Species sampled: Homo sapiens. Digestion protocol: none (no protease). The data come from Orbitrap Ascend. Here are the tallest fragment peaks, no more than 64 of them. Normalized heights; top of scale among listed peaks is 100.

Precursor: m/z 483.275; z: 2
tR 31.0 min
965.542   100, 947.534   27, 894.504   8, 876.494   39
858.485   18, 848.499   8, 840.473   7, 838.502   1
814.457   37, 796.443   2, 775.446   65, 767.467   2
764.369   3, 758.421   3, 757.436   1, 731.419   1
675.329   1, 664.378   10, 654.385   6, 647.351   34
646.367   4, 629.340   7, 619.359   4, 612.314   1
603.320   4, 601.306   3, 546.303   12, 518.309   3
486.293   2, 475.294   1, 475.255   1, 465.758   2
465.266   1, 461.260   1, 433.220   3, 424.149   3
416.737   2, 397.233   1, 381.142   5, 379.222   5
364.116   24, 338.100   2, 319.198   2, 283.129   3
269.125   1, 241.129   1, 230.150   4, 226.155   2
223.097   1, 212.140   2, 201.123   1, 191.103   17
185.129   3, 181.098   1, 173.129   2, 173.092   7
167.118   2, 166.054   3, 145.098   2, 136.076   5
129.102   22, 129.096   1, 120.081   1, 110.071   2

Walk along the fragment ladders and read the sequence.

From precursor m/z 483.275 and charge 2+, the neutral mass comes to 964.535 Da.

b ions in order from the N-terminus, measured from a proton (1.007):
b ion 433.220: +432.213 = an open gap
b ion 546.303: +113.083 = L/I
b ion 647.351: +101.048 = T
b ion 775.446: +128.095 = K
b ion 876.494: +101.048 = T
From the final b ion to the full peptide (MH+, water subtracted): 71.04 = A

These singly charged ions give only part of the sequence: [gap 432.213]LTKTA. L is written for L/I.

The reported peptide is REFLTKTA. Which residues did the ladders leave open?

432.213 = REF (calculated 432.212)
Total: 964.534 Da calculated, 964.535 Da from the precursor.

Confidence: 99%
Fragment matches: imm F (120.081); y2-H2O (173.092); y2 (191.103); b2-NH3 (269.125); y3 (319.198); b6-H2O²⁺ (379.222); b3 (433.220); a4 (518.309); b4 (546.303); a5 (619.359); b5-H2O (629.340); b5 (647.351); b6-H2O (757.436); b6-NH3 (758.421); b6 (775.446); a7 (848.499); b7-H2O (858.485); b7 (876.494); precursor (965.542)